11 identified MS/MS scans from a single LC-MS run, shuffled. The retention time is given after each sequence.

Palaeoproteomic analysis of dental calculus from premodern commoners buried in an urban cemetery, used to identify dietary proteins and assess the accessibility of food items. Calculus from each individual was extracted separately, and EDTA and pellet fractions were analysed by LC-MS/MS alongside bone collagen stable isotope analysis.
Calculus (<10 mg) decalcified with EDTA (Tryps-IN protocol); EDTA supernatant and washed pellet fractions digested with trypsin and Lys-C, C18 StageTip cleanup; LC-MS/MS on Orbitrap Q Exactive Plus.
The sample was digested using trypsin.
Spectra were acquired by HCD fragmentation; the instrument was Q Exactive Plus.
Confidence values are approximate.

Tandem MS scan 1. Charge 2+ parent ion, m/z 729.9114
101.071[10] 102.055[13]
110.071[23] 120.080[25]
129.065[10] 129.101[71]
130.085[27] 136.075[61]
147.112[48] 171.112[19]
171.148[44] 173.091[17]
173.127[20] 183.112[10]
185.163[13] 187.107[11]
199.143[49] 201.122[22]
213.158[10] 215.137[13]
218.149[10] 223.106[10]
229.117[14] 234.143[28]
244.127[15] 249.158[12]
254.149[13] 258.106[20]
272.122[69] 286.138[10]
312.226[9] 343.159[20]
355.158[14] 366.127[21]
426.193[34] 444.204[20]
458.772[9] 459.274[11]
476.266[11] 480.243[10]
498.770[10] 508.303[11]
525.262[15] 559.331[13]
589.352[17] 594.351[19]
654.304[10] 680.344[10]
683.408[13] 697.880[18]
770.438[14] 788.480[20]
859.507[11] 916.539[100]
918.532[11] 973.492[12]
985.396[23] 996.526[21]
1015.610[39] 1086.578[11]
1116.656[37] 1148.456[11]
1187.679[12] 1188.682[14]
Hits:
* GDVATVGAAKIQ[Deamidated]LSK (98%)
Annotation: y9 (916.539); y1-H2O (129.101); b3 (272.122); y1 (147.112); y10 (1015.610); y11 (1116.656); b5-H2O (426.193); y2 (234.143); y1-NH3 (130.085); int. TV (201.122); b5 (444.204); b4 (343.159); y7 (788.480); int. TV-CO (173.127); y12^2 (594.351); int. VA (171.112); y5 (589.352); int. AT (173.091); b6-H2O (525.262); a3 (244.127); y12 13C (1188.682); y12 (1187.679); y8 (859.507); y4 (476.266); y9^2 13C (459.274); y10^2 (508.303); int. GA (129.065); int. GA-CO (101.071); int. TV-H2O (183.112); int. DVA (286.138); y9^2 (458.772)
tR = 62.4 min

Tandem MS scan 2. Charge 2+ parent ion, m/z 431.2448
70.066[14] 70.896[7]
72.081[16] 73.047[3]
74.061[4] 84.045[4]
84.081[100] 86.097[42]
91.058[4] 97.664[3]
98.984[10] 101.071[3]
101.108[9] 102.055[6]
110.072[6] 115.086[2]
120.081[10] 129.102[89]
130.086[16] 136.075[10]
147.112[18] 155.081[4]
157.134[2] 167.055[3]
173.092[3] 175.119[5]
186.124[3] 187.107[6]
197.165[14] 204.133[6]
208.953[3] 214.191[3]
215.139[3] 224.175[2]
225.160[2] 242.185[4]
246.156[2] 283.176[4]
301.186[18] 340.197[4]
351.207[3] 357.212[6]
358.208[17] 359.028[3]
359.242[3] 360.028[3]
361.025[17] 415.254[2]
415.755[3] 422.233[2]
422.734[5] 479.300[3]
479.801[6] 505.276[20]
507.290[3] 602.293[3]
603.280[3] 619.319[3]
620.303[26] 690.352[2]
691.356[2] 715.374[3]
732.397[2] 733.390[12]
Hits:
* KIN[Deamidated]FGPGK (99%)
Annotation: immonium K-NH3 (84.081); y1-H2O (129.102); immonium L/I (86.097); y6 (620.303); y5 (505.276); y3 (301.186); y1 (147.112); y4 (358.208); y1-NH3 (130.086); immonium P (70.066); y7 (733.390); immonium F (120.081); a1 (101.108); y2-NH3 (187.107); y2 (204.133); b3 (357.212); precursor-NH3^2 (422.734); y3-H2O (283.176); y4-H2O (340.197); b2 (242.185); y6-NH3 (603.280); b7 (715.374); y2-H2O (186.124); a2 (214.191); b2-NH3 (225.160); b2-H2O (224.175)
tR = 27.8 min

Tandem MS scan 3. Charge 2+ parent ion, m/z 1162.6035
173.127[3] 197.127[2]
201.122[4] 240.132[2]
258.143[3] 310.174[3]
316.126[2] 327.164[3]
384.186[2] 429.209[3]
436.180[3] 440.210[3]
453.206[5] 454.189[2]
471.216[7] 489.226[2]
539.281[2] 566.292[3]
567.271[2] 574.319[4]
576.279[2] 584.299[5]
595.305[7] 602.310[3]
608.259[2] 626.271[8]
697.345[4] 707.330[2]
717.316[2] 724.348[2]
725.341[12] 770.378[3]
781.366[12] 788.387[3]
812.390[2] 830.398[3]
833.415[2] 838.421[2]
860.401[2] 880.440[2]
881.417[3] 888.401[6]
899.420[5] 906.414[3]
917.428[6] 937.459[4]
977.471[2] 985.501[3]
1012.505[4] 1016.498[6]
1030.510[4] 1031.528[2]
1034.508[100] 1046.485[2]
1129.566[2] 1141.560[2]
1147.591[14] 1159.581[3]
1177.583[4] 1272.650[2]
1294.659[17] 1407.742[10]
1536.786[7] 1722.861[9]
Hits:
* SLGSSGIWEIFIPGVGEGEVYK (90%)
Annotation: y10 (1034.508); y12 (1294.659); y11 (1147.591); y7 (781.366); y13 (1407.742); y15 (1722.861); y14 (1536.786); b6-H2O (471.216); y5 (595.305); b9 (917.428); y10-H2O (1016.498); b7-H2O (584.299); b9-H2O (899.420); y9 (937.459); b2 (201.122); a7 (574.319); b11 (1177.583); b10 (1030.510); b10-H2O (1012.505); b7 (602.310); b8-H2O (770.378); int. IWE (429.209); b8 (788.387); b3 (258.143); y2 (310.174); int. PGVGE (440.210); a2 (173.127); b4-H2O (327.164); y8 (880.440); y6 (724.348); int. WE (316.126); b6 (489.226); b12-H2O (1272.650); int. WEIF (576.279); b3-H2O (240.132)
tR = 126.1 min

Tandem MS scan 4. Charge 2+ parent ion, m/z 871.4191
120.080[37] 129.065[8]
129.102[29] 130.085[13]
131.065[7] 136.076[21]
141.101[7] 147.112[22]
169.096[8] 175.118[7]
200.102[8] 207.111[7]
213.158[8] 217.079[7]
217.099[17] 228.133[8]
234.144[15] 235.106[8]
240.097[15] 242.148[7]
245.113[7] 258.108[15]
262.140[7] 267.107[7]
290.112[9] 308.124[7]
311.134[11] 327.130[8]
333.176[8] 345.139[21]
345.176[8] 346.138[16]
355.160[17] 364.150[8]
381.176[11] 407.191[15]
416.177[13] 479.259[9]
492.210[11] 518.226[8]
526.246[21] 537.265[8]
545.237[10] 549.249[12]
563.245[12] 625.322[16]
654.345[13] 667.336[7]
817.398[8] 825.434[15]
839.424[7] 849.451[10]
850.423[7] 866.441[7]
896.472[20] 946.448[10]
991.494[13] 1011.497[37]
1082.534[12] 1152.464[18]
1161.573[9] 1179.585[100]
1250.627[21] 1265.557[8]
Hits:
* FSEQAPAN[Deamidated]ASIVYESK (99%)
Annotation: y11 (1179.585); y9 (1011.497); immonium F (120.080); y1-H2O (129.102); y1 (147.112); int. SEQ (345.139); y12 (1250.627); y4 (526.246); immonium Y (136.076); y8 (896.472); int. APAN[Deamidated] (355.160); b2-H2O (217.099); b3-H2O (346.138); y5 (625.322); int. EQ-H2O (240.097); y7 (825.434); y2 (234.144); int. EQ (258.108); int. SEQA (416.177); y1-NH3 (130.085); y10 (1082.534); b5 (563.245); b4 (492.210); b5-H2O (545.237); y11-H2O (1161.573); int. QA (200.102); y3-H2O (345.176); int. AP (169.096); int. SEQ-H2O (327.130); b2 (235.106); b3 (364.150); int. IV (213.158); a2 (207.111); int. AP-CO (141.101)
tR = 72.0 min

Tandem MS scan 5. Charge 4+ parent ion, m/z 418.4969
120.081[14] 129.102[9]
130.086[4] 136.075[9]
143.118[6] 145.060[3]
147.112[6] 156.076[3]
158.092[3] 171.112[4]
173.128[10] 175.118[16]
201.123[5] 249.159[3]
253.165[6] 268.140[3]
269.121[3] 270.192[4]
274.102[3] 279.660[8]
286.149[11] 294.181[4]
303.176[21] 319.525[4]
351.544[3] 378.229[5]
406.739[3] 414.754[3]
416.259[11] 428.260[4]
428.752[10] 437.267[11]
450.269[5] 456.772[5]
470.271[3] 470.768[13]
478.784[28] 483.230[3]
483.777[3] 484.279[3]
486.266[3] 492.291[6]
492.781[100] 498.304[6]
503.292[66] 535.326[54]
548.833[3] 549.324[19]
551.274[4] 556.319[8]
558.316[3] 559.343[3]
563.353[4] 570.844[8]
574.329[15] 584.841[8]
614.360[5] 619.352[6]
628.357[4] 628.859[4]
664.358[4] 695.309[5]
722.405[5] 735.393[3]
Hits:
* LRVQ[Deamidated]TRTQIASLQR (95%)
Annotation: b8^2 (492.781); y4 (503.292); y2 (303.176); b9^2 (549.324); y1 (175.118); y5 (574.329); y2-NH3 (286.149); y3 (416.259); int. SL-CO (173.128); b7^2 (428.752); y5-H2O (556.319); b10^2 (584.841); b2-NH3 (253.165); b4 (498.304); b11-H2O^2 (619.352); int. SL (201.123); b6^2 (378.229); b11^2 13C (628.859); b11^2 (628.357); b2 (270.192); y4-NH3 (486.266); b8-H2O^2 13C (484.279); b8-H2O^2 (483.777); y1-NH3 (158.092)
tR = 49.7 min

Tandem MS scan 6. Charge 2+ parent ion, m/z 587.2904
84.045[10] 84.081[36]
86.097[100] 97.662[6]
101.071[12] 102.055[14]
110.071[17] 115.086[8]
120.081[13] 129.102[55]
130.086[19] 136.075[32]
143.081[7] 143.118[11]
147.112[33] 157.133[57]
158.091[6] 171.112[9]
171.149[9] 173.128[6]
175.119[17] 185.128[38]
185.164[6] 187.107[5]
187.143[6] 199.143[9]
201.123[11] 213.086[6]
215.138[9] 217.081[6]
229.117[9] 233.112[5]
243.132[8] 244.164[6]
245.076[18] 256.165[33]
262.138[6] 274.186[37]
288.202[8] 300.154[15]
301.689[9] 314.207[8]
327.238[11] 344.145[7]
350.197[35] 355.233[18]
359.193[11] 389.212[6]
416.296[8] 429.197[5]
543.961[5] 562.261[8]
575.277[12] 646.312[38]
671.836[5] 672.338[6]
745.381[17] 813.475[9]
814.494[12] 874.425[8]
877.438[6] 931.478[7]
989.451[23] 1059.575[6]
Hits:
* ALN[Deamidated]EVAADDVR (99%)
Annotation: immonium L/I (86.097); a2 (157.133); b2 (185.128); y6 (646.312); y2 (274.186); y9 (989.451); y7 (745.381); y1 (175.119); b3 (300.154); immonium E (102.055); y5 (575.277); immonium E-H2O (84.045); y8 (874.425); int. N[Deamidated]EV (344.145); y3 (389.212); y1-NH3 (158.091); b4 (429.197)
tR = 48.0 min

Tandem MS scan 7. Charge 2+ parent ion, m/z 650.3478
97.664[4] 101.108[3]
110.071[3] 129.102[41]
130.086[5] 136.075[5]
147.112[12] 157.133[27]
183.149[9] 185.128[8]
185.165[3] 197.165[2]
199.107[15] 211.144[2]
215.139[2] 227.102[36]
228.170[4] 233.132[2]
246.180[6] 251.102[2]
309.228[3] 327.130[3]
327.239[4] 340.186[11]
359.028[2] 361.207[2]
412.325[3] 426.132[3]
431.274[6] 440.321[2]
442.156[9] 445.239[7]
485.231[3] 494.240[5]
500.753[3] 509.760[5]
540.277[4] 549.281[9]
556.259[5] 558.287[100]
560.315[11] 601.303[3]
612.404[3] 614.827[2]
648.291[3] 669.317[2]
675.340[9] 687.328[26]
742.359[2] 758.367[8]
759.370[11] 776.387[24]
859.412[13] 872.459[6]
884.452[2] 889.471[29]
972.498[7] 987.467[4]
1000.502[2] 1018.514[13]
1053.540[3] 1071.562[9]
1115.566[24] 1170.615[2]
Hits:
* ALPQ[Deamidated]LTDEQRK (99%)
Annotation: y9^2 (558.287); y1-H2O (129.102); int. PQ[Deamidated] (227.102); y7 (889.471); a2 (157.133); y6 (776.387); y9 (1115.566); int. PQ[Deamidated]-CO (199.107); y8 (1018.514); y1 (147.112); y4 (560.315); int. LPQ[Deamidated] (340.186); y9-H2O^2 (549.281); int. LP-CO (183.149); y5 (675.340); b2 (185.128); y7^2 (445.239); y3 (431.274); y8^2 (509.760); y1-NH3 (130.086); int. PQ[Deamidated]LTD (556.259); immonium K (101.108); y8-H2O^2 (500.753); int. LT (215.139); y8-H2O (1000.502); y10^2 (614.827); int. LP (211.144)
tR = 43.1 min

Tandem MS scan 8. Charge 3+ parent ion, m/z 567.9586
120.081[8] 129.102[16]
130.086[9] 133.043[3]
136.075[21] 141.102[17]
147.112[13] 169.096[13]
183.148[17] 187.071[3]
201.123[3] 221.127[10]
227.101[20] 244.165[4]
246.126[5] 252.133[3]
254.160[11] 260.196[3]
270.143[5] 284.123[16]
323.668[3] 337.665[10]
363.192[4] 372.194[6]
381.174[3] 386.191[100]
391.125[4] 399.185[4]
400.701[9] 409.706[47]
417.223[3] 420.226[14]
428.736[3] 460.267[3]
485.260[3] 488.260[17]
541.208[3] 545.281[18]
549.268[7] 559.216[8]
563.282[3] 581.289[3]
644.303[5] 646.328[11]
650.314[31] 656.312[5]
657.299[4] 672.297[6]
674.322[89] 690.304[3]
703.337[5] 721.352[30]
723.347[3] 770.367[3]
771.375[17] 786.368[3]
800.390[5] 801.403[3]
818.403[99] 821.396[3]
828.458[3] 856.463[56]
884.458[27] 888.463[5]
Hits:
* PRYAGEPIPATEC[Carbamidomethyl]LK (99%)
Annotation: b7^2 (386.191); y7 (818.403); b6 (674.322); a8 (856.463); y7^2 (409.706); y5 (650.314); y6 (721.352); b8 (884.458); immonium Y (136.075); int. EP (227.101); b5 (545.281); b7 (771.375); int. PA-CO (141.102); b4 (488.260); y1-H2O (129.102); int. GEP (284.123); y3 (420.226); int. PA (169.096); y1 (147.112); a6 (646.328); b2 (254.160); b6^2 (337.665); y7-H2O^2 (400.701); y1-NH3 (130.086); int. PATEC[Carbamidomethyl] (559.216); y4 (549.268); int. PATEC[Carbamidomethyl]L (672.297); y7-H2O (800.390); int. PAT (270.143); b6-H2O (656.312); y6-H2O (703.337); int. TEC[Carbamidomethyl] (391.125); int. PATE (399.185); b6-NH3 (657.299); b3 (417.223); y2 (260.196); a4 (460.267); immonium C(cam) (133.043); int. PAT-H2O (252.133); int. GE (187.071)
tR = 60.0 min

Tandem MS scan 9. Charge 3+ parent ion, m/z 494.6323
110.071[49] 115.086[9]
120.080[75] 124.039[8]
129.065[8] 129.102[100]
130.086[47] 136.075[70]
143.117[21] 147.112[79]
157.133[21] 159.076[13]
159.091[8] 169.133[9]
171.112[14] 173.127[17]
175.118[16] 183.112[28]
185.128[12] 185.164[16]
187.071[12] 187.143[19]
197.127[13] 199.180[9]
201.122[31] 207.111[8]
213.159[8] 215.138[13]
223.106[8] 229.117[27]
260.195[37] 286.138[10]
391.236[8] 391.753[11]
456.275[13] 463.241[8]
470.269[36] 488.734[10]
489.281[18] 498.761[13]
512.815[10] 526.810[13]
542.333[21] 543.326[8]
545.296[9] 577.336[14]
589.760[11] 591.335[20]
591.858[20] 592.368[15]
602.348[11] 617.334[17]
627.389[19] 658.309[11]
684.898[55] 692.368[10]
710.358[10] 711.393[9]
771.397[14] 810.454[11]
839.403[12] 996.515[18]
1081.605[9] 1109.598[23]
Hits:
* LN[Deamidated]AVAQRVGQAIIK (99%)
Annotation: y1-H2O (129.102); y1 (147.112); y13^2 (684.898); y1-NH3 (130.086); y2 (260.195); a2 (201.122); b2 (229.117); b11 (1109.598); y10^2 (542.333); y3^2 (187.143); y12^2 (627.389); int. N[Deamidated]AV (286.138); a11 (1081.605)
tR = 81.7 min

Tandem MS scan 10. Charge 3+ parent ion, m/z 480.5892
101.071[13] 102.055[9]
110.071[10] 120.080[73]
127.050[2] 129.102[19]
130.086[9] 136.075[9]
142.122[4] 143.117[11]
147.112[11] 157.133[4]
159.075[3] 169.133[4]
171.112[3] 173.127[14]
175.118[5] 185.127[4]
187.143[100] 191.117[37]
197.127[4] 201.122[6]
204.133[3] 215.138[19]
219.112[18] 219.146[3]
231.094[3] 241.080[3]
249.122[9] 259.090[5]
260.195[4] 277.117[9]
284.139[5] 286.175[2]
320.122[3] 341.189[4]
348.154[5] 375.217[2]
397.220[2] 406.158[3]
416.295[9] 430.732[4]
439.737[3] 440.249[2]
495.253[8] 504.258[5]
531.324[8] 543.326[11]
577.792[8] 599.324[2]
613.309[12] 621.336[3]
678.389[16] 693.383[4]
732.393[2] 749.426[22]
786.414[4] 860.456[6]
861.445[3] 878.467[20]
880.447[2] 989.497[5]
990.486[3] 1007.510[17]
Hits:
* TLAFEQ[Deamidated]AFDRLK (99%)
Annotation: a2 (187.143); immonium F (120.080); int. AF-CO (191.117); y6 (749.426); y7 (878.467); y1-H2O (129.102); b2 (215.138); int. AF (219.112); y8 (1007.510); y5 (678.389); y10^2 (613.309); y1 (147.112); y1-NH3 (130.086); immonium E (102.055); int. FE (277.117); int. FE-CO (249.122); y3 (416.295); y4 (531.324); y9^2 (577.792); y8-H2O^2 (495.253); y7-H2O (860.456); int. EQ[Deamidated] (259.090); y8-H2O (989.497); y8^2 (504.258); int. AFE (348.154); int. LA-CO (157.133); y2 (260.195); y7-H2O^2 (430.732); int. LA (185.127); b2-H2O (197.127); y7-NH3 (861.445); y8-NH3 (990.486); y7^2 (439.737); int. EQ[Deamidated]-CO (231.094); int. EQ[Deamidated]-H2O (241.080); int. FEQ[Deamidated] (406.158); b3 (286.175); y6-NH3 (732.393); y6^2 (375.217)
tR = 99.5 min

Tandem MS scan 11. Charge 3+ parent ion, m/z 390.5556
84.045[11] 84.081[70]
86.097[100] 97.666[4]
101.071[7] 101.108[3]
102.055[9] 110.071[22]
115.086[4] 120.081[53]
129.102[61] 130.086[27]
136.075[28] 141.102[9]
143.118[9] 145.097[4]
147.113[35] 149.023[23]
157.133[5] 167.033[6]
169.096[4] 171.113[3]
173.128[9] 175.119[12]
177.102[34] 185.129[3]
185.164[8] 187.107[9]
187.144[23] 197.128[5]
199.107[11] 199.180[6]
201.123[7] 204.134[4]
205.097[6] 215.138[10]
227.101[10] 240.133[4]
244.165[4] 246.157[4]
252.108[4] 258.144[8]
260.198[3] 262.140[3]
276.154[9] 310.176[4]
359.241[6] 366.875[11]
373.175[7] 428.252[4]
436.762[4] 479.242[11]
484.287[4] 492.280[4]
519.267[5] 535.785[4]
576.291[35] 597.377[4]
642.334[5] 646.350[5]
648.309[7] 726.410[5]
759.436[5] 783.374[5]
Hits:
* APEIIVRN[Deamidated]EK (98%)
Annotation: immonium L/I (86.097); immonium K-NH3 (84.081); y1-H2O (129.102); y1 (147.113); y1-NH3 (130.086); immonium E-H2O (84.045); y9^3 (366.875); a2 (141.102); immonium E (102.055); y2 (276.154); y2-H2O (258.144); y6 (759.436); y5 (646.350); b2 (169.096); y8-H2O^2 (492.280); y7-NH3^2 (428.252); y7^2 (436.762); int. IVRN[Deamidated] (484.287); immonium K (101.108)
tR = 37.7 min